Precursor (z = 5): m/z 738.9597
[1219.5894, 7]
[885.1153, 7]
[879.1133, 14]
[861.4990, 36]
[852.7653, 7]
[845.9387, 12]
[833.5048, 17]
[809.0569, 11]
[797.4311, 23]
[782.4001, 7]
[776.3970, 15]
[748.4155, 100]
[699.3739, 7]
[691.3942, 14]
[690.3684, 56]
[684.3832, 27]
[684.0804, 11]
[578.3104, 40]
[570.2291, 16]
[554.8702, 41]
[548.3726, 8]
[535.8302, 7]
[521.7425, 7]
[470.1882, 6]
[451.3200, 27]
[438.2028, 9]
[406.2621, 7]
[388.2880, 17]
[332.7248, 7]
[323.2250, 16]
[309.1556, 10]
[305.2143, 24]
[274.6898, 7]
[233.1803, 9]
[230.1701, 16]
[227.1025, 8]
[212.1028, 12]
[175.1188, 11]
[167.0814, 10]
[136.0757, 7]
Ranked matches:
- [TMTpro]-TGDLGIPPNPEDRS[Phospho]PS[Phospho]PEPIYNSEGK[TMTpro]R (very likely)
Modifications: a TMTpro tag on the N-terminus, phosphorylation on S14, phosphorylation on S16 and a TMTpro tag on K26 | Formula: C141[13C]14H248N38[15N]4O57P2 | Calculated monoisotopic mass: 3689.7625 Da | Explained intensity: 46% | Cleavages seen: 9 of 26 | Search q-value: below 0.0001 | From protein: Splicing factor 1 (SF1, Q15637) | Organism: Homo sapiens | Precursor neutral mass: 3689.762 Da | Stretches of unproven order: G2-D3, P7-S16, P17-E18, P19-E24, G25-K26
Fragment ions: {"b(5)": 748.4155, "b(3)": 578.3104, "b(6)": 861.4990, "y(9) 2+": 684.3832, "cleaved tag": 305.2143, "y(11) 2+": 797.4311, "a(6)": 833.5048, "b(4)": 691.3942, "y(1)": 175.1188, "int PPN": 309.1556, "immonium Y": 136.0757, "y(3) 2+": 332.7248, "b(1)": 406.2621}

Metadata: Biological source: Homo sapiens. Sample conditions: material: cortical organoids. Proteins were cut into peptides with trypsin. Note that the data were acquired on Orbitrap Fusion Lumos with HCD fragmentation.